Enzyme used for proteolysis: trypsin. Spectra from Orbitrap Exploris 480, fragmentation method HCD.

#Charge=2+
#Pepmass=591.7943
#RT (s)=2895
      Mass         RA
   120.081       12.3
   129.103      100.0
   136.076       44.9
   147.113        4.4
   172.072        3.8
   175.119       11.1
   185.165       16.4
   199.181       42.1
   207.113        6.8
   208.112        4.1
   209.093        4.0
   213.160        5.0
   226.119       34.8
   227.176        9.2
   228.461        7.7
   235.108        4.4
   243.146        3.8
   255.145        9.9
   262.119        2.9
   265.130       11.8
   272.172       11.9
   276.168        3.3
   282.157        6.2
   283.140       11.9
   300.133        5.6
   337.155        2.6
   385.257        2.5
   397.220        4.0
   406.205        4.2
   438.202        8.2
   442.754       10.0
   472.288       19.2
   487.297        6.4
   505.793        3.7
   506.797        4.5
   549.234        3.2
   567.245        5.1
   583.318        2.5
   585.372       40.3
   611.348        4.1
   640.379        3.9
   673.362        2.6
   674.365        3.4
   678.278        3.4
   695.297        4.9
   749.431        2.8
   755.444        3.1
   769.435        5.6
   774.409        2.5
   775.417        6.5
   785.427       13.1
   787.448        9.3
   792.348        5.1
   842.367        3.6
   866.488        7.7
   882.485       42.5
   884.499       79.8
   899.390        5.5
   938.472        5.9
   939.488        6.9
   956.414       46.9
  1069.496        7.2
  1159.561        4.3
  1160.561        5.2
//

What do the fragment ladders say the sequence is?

The 2+ precursor ion, m/z 591.7943, has neutral mass 1181.574 Da.

y ladder (C-terminus first), start = water + proton (19.018):
y1 147.113: +128.095 = K
y3 337.155: +190.042 = a gap that could be C + S
y4 438.202: +101.047 = T
y5 567.245: +129.043 = E
y6 695.297: +128.052 = Q
y7 842.367: +147.070 = F
y8 899.390: +57.023 = G
y9 956.414: +57.024 = G
y10 1069.496: +113.082 = L/I
Whole peptide (MH+) minus the last y ion: 113.09 = L/I

The steps fix LLGGFQET[190.042 Da]K, where a mass stands for residues that they leave open. L stands for leucine or isoleucine, which have the same mass.

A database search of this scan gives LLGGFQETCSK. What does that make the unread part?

CS accounts for the 190.042 gap (calc. 190.041).
The whole peptide comes to 1181.575 Da, against 1181.574 measured.

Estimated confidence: high
Explained peaks:
| m/z | ion |
|---|---|
| 147.113 | y1 |
| 337.155 | y3 |
| 438.202 | y4 |
| 567.245 | y5 |
| 695.297 | y6 |
| 842.367 | y7 |
| 899.390 | y8 |
| 956.414 | y9 |
| 1069.496 | y10 |
| 227.176 | b2 |
| 129.103 | y1-H2O |
| 549.234 | y5-H2O |
| 678.278 | y6-NH3 |
| 199.181 | a2 |
| 262.119 | GGF internal |
| 120.081 | imm(F) |